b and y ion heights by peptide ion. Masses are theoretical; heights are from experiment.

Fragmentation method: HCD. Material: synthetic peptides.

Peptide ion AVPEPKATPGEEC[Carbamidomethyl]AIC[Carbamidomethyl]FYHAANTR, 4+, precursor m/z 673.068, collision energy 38
171.113=4125[b2] 175.119=2968[y1]
268.166=279[b3] 276.167=968[y2]
335.175=3973[y6²⁺] 390.210=2043[y3]
416.707=1066[y7²⁺] 461.247=4924[y4]
490.241=1027[y8²⁺] 532.284=9075[y5]
570.256=5081[y9²⁺] 626.798=2861[y10²⁺]
632.610=994[y16³⁺] 662.317=1951[y11²⁺]
666.293=430[y17³⁺] 669.343=10000[y6]
693.393=374[b7] 732.670=614[y19³⁺]
742.332=1678[y12²⁺] 765.021=1016[y20³⁺]
806.853=715[y13²⁺] 832.406=6055[y7]
899.885=925[y15²⁺] 948.412=3741[y16²⁺]
979.474=4786[y8] 1139.505=7973[y9]
1252.589=2066[y10] 1323.626=1586[y11]
1483.657=916[y12]

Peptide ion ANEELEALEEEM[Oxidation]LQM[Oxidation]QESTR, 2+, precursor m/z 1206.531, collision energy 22
175.119=1990[y1] 276.167=1689[y2]
315.130=304[b3] 363.199=6812[y3]
444.173=1582[b4] 492.241=3394[y4]
557.257=2371[b5] 620.300=4590[y5]
686.299=4119[b6] 757.336=5986[b7]
767.335=6641[y6] 870.420=6147[b8]
895.394=7886[y7] 928.406=1240[y15²⁺]
984.948=1478[y16²⁺] 999.463=4934[b9]
1008.478=4915[y8] 1113.991=1305[y18²⁺]
1128.505=3364[b10] 1155.513=4739[y9]
1257.548=2363[b11] 1284.556=5913[y10]
1404.583=2761[b12] 1413.599=7876[y11]
1517.668=3481[b13] 1542.641=10000[y12]
1645.726=3210[b14] 1655.725=4817[y13]
1726.762=4756[y14] 1792.762=1670[b15]
1855.805=2063[y15] 1920.820=1608[b16]

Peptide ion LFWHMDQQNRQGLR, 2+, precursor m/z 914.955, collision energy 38
175.119=10000[y1] 261.160=3533[b2]
345.224=1946[y3] 473.283=2571[y4]
500.276=6777[y8²⁺] 691.839=2343[y11²⁺]
830.365=2986[b6] 999.544=3242[y8]

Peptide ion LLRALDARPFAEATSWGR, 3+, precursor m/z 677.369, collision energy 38
175.119=4890[y1] 227.175=1583[b2]
383.277=576[b3] 455.285=797[b8²⁺]
505.252=626[y4] 567.398=507[b5]
606.299=735[y5] 639.323=437[y11²⁺]
674.841=10000[y12²⁺] 682.425=7744[b6]
753.462=579[b7] 788.897=931[y14²⁺]
806.379=1128[y7] 806.944=445[b15²⁺]
824.416=1538[y15²⁺] 877.416=1509[y8]
902.466=464[y16²⁺] 1024.485=920[y9]
1121.537=3394[y10]

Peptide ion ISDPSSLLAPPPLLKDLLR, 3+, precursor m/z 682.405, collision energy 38
175.119=1432[y1] 201.123=801[b2]
288.203=202[y2] 316.150=207[b3]
322.708=161[y5²⁺] 379.250=152[y6²⁺]
401.287=2458[y3] 413.203=3354[b4]
435.792=279[y7²⁺] 484.319=4045[y8²⁺]
500.235=364[b5] 516.314=1251[y4]
532.845=7490[y9²⁺] 581.371=449[y10²⁺]
587.267=675[b6] 644.409=1307[y5]
700.351=671[b7] 757.493=1941[y6]
817.006=285[y15²⁺] 870.577=1289[y7]
967.630=6187[y8] 981.525=230[b10]
1064.683=10000[y9] 1161.735=352[y10]